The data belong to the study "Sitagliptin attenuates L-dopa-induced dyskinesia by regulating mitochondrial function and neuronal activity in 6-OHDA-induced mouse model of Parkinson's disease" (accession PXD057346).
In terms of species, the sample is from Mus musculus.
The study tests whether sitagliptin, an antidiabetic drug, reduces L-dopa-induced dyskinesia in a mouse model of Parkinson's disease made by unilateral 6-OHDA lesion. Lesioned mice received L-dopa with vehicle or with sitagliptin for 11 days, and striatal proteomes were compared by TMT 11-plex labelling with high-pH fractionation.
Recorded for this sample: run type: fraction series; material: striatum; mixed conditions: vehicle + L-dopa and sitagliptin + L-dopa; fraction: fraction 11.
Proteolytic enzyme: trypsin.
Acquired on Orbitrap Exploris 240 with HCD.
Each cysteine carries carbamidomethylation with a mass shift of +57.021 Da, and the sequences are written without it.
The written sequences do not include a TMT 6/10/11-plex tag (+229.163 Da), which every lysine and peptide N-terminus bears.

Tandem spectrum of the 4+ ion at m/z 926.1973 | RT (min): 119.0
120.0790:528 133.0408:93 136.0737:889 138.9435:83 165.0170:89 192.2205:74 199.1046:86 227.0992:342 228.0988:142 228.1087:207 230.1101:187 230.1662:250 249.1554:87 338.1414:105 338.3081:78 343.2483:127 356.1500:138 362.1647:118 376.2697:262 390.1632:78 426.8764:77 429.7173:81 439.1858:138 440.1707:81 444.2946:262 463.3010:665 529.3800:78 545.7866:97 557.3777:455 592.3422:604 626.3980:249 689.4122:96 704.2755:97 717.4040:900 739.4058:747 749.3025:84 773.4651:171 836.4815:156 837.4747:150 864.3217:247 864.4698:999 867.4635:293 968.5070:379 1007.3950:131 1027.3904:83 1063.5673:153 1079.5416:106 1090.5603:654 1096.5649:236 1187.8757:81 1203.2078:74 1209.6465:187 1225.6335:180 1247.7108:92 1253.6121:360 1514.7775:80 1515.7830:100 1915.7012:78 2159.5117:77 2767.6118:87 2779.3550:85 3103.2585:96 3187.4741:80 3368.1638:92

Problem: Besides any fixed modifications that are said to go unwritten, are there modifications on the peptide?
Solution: No, none to report.

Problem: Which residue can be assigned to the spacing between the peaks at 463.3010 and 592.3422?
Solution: The peaks are 129.0412 apart, matching glutamate (E) with residue mass 129.0426.

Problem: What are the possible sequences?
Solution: LTICFPEYPGSNTYEDAAAYIQTQFESK
Posterior probability: 0.99

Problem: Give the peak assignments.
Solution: y1 (376.2697), y2 (463.3010), y3 (592.3422), y4 (739.4058), y5 (867.4635), y6 (968.5070), y7 (1096.5649), y8 (1209.6465), y11 (1514.7775), b1 (343.2483), b2 (444.2946), b3 (557.3777), b4 (717.4040), b5 (864.4698), b7 (1090.5603), b8 (1253.6121), y7-NH3 (1079.5416), a3 (529.3800), a4 (689.4122), a5 (836.4815), a8 (1225.6335), int PE-CO (199.1046), int PE (227.0992), int QT (230.1101), int PGSN (356.1500), imm F (120.0790), imm C(cam) (133.0408), imm Y (136.0737), intact tag (230.1662), y11 M+1 (1515.7830)

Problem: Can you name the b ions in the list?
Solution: b1, b2, b3, b4, b5, b7 and b8.

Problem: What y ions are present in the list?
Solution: y1, y2, y3, y4, y5, y6, y7, y8 and y11.